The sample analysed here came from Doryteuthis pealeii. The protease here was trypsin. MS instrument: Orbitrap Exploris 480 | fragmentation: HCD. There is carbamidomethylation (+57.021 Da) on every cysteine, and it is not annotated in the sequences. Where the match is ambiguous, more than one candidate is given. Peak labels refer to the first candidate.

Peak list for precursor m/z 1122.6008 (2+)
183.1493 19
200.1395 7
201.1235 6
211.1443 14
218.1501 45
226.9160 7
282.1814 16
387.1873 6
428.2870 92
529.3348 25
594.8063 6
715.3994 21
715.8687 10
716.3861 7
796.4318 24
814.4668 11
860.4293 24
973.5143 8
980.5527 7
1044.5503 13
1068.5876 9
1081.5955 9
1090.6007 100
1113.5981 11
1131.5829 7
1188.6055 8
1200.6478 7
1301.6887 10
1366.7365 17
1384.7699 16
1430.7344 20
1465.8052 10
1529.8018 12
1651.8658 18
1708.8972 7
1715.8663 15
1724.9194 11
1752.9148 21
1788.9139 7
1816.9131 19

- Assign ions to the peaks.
  183.15 -> int. PI-28; 200.14 -> y2-18; 201.12 -> b2; 211.14 -> int. PI; 218.15 -> y2; 282.18 -> int. PIA; 387.19 -> int. N[Deamidated]LAS; 428.29 -> y4; 529.33 -> y5; 594.81 -> b12^2; 715.40 -> y7; 715.87 -> b14^2; 796.43 -> b8-64; 814.47 -> y8; 860.43 -> b8; 973.51 -> b9; 980.55 -> b10-64; 1044.55 -> b10; 1090.60 -> p-64^2; 1131.58 -> b11; 1188.61 -> b12; 1200.65 -> y12; 1301.69 -> b13; 1366.74 -> b14-64; 1384.77 -> y14; 1430.73 -> b14; 1465.81 -> b15-64; 1529.80 -> b15; 1651.87 -> b17-64; 1715.87 -> b17; 1752.91 -> b18-64; 1788.91 -> a18; 1816.91 -> b18

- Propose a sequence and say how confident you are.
  1. TVM[Oxidation]GRIAN[Deamidated]LASGLEVGETPIAK [95%]

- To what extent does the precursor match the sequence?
  The calculated value is m/z 1122.5988, and the resulting error is +1.7 ppm.

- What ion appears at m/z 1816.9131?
  You are looking at b18 at m/z 1816.9131, which corresponds to the first 18 residues (TVMGRIANLASGLEVGET), charge 1+.

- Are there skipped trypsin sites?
  The count is 1, after R5.